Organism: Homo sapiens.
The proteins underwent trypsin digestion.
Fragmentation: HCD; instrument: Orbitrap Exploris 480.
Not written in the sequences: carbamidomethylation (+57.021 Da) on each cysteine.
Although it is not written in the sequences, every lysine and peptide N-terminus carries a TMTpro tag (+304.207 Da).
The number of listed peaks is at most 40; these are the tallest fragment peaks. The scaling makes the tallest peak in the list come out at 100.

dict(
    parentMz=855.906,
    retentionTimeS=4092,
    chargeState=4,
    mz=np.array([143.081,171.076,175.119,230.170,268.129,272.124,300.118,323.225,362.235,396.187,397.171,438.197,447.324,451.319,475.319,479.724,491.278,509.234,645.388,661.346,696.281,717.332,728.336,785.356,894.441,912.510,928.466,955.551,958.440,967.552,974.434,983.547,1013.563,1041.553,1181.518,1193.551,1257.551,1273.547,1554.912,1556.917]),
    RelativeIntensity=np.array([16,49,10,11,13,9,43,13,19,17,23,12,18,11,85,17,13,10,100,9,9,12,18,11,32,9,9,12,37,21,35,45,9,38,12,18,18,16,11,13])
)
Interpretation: GLP[Oxidation]GPP[Oxidation]GAP[Oxidation]GPQGFQGPP[Oxidation]GEP[Oxidation]GEP[Oxidation]GASGPM[Oxidation]GPR (doubtful)
Observed mass: 3419.595 Da
Peak annotations:
mz,ion
143.081,P[Oxidation]G-CO internal
171.076,P[Oxidation]G internal
175.119,y1
268.129,P[Oxidation]GP internal
300.118,P[Oxidation]GE internal
362.235,b1
396.187,P[Oxidation]GPQ internal
397.171,PP[Oxidation]GE internal
438.197,P[Oxidation]GPP[Oxidation]G internal
447.324,a2
475.319,b2
479.724,y10 2+
509.234,P[Oxidation]GPP[Oxidation]GA internal
645.388,b4
717.332,y7
894.441,y10-CH4SO
912.510,b7
955.551,a8
958.440,y10
983.547,b8
1193.551,y13-CH4SO
1257.551,y13